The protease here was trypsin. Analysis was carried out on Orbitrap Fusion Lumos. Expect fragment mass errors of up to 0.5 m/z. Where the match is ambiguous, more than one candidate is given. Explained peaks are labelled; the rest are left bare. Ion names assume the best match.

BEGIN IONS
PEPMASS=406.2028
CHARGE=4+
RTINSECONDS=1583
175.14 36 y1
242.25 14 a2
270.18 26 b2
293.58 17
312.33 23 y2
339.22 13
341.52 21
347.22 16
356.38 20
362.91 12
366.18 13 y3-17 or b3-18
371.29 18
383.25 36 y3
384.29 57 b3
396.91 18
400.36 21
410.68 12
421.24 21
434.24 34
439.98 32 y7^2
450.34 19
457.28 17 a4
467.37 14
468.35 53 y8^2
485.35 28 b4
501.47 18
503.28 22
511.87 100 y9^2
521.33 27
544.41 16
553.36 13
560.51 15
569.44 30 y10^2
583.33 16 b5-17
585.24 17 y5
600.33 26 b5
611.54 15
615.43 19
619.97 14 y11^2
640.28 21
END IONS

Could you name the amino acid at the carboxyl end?
It is arginine (R).

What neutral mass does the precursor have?
The value is 1620.782 Da, the product of (m/z − 1.00728) and 4.

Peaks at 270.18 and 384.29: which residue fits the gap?
A gap of 114.11 fits asparagine (N), residue mass 114.04.

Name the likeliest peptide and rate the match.
1) RLNTDSGHRSDAHR: 99%

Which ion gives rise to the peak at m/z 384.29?
m/z 384.29 corresponds to b3, i.e. the first 3 residues (RLN), charge 1+.

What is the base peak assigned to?
It is y9^2 at m/z 511.87: the last 9 residues (SGHRSDAHR), charge 2+.

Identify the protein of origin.
Voltage-dependent R-type calcium channel subunit alpha (CACNA1E, A0ABM5G9B9), residues 2188 to 2201.

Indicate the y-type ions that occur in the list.
y1, y2, y3, y5, y7, y8, y9, y10 and y11.